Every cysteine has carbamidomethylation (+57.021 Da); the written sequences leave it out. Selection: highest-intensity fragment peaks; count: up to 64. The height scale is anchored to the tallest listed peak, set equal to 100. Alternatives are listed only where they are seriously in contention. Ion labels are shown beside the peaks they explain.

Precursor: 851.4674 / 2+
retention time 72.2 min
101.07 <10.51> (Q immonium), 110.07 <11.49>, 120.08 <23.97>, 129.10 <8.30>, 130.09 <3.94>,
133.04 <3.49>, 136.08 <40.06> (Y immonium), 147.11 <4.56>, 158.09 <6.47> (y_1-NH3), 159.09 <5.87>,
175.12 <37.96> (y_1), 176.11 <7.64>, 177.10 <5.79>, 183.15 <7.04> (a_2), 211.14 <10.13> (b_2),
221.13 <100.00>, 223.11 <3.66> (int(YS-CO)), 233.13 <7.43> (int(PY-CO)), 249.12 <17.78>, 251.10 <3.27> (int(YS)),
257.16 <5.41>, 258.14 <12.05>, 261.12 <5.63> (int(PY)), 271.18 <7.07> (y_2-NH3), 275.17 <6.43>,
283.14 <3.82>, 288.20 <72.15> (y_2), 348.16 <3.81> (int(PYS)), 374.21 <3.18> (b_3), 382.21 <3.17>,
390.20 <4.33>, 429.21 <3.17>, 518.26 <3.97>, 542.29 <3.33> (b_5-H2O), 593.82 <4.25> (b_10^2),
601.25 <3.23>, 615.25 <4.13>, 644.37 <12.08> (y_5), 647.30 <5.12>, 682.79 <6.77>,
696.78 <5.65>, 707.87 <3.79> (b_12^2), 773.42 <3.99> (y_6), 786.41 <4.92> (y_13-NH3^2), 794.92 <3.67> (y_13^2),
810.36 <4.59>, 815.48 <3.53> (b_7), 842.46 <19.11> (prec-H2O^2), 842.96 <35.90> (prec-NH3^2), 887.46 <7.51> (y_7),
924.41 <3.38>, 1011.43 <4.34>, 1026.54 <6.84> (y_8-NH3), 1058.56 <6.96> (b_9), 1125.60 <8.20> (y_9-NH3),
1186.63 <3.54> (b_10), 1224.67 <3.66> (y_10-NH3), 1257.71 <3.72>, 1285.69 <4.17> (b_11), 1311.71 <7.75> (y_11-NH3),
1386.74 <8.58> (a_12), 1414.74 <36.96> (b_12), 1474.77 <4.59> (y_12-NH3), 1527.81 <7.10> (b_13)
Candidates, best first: {"LPYSVVRNEQVEIR": "99%"}
Molecular formula: C75H124N22O23
Mass error: -0.4 ppm
Bond coverage: 10 of 13
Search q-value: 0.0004
Neutral mass: 1700.920 Da
Order not shown by the fragments: S4-R7

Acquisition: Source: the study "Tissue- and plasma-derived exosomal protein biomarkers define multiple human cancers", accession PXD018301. Organisms in this study: Homo sapiens and Mus musculus. Recorded for this sample: material: exosomes from cell culture supernatant; extract: sequential ultracentrifugation, tryptic digest. enzyme=trypsin. Ions fragmented via HCD.